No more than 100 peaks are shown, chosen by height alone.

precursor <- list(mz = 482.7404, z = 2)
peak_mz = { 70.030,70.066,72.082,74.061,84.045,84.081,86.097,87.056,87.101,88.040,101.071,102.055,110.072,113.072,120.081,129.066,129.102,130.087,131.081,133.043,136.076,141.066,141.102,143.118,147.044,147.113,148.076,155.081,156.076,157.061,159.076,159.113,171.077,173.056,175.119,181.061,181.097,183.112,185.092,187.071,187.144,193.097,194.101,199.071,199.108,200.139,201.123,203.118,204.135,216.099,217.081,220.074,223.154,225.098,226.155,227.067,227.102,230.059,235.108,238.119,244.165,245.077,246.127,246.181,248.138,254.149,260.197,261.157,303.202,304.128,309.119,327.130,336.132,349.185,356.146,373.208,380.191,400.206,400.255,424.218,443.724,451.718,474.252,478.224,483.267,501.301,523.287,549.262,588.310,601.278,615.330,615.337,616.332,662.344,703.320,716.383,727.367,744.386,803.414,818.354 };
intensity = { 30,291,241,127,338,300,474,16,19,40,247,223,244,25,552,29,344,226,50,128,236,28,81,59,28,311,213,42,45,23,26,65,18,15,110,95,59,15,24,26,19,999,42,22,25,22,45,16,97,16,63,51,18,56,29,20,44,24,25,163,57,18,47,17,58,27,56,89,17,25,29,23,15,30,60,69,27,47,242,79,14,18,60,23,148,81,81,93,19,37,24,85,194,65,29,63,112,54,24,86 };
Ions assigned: 70.066 Imm-P; 72.082 Imm-V; 74.061 Imm-T; 84.045 Imm-Q-NH3; 84.081 Imm-K-NH3; 88.040 Imm-D; 101.071 Imm-Q; 129.102 y(1)-H2O+; 130.087 y(1)-NH3+; 136.076 Imm-Y; 147.113 y(1)+; 193.097 a(1)+; 194.101 a(1)+ isotope; 246.181 y(2)+; 254.149 int(PGV); 303.202 y(3)+; 400.255 y(4)+; 501.301 y(5)+; 616.332 y(6)+; 727.367 y(7)-NH3+; 744.386 y(7)+
Likeliest peptide: (+57.02)-YQDTPGVK
Conf.: 0.90
Chemical formula: C42H65N11O15 | Monoisotopic mass: 963.4662 Da | Mass error: +0.1 ppm | Intensity explained: 47% | Bonds covered: 7 of 7

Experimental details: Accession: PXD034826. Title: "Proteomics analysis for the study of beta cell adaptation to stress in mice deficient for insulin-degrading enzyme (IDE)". The sample originates from Mus musculus. Experimental condition: strain: NOD; material: pancreatic islets. Protease for the digest: trypsin. Acquisition instrument: timsTOF. Note that fragments of known charge are reported as if singly charged.